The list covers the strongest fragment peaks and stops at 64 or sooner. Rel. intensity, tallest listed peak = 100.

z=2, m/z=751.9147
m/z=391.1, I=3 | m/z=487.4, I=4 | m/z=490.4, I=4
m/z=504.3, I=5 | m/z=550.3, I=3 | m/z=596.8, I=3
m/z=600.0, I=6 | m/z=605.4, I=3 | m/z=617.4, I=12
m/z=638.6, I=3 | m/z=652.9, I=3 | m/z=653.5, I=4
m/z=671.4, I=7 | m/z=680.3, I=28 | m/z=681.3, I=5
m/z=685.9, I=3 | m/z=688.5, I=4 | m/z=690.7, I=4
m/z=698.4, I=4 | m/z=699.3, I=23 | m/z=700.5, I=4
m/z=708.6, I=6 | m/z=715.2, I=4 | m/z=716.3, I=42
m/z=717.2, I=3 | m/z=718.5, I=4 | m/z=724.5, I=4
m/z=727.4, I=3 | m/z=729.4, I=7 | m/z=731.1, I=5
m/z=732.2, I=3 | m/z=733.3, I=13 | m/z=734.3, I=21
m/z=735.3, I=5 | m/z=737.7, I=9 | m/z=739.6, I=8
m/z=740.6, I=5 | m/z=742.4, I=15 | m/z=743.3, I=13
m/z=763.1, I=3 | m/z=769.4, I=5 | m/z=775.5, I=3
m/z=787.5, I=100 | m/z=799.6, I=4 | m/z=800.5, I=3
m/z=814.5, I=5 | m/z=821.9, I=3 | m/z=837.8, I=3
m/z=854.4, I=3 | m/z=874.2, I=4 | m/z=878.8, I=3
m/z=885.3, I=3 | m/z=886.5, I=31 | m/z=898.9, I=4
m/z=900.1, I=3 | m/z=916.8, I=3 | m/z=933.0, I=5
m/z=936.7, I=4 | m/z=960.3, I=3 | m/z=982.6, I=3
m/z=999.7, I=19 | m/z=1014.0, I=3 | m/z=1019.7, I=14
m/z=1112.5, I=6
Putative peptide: FNEILVPTVDTVR
Confidence: 0.50
Alternative assignments: FNEIIVPTVDTVR [0.50]
These differ only by I and L, which have the same mass.
Measured neutral mass: 1501.815 Da
Peak annotations for the first candidate: y7 = 787.5 | b6 = 716.3 | y8 = 886.5 | b6-NH3 = 699.3 | y9 = 999.7 | b5 = 617.4 | y7-H2O = 769.4 | b4 = 504.3 | y4 = 490.4 | b6-H2O = 698.4 | b4-NH3 = 487.4 | b6-NH3 M+1 = 700.5 | b3 = 391.1 | y9-NH3 = 982.6 | b6 M+1 = 717.2

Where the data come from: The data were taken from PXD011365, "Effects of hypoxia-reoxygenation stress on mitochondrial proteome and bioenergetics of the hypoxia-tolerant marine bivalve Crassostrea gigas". The sample was prepared from Magallana gigas. Recorded for this sample: material: gill mitochondria. Proteins were digested with trypsin. Ion dissociation was performed by CID. MS2 resolution: low (0.5 m/z tolerance).